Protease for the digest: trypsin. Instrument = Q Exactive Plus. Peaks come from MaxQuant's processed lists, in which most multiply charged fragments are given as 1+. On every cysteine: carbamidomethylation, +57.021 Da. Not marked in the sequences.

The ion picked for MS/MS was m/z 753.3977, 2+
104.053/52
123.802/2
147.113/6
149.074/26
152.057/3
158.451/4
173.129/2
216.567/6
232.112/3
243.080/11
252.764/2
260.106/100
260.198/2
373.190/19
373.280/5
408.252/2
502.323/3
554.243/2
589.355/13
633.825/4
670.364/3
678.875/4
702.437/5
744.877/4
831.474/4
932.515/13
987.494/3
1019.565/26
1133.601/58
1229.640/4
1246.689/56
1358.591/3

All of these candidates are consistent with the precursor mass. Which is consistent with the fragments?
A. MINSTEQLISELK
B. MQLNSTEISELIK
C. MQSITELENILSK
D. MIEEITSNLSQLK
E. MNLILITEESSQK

MQLNSTEISELIK, choice B. Ion types: b and y; matched: 4 for A, 12 for B, 3 for C, 2 for D and 1 for E.

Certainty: firm, 99%
What each peak is:
104.053  imm. M
147.113  y(1)
232.112  a(2)
243.080  b(2)-NH3
260.106  b(2)
260.198  y(2)
373.190  b(3)
373.280  y(3)
502.323  y(4)
589.355  y(5)
678.875  y(12)-H2O++
702.437  y(6)
744.877  prec-NH3++
831.474  y(7)
1019.565  y(9)
1133.601  y(10)
1246.689  y(11)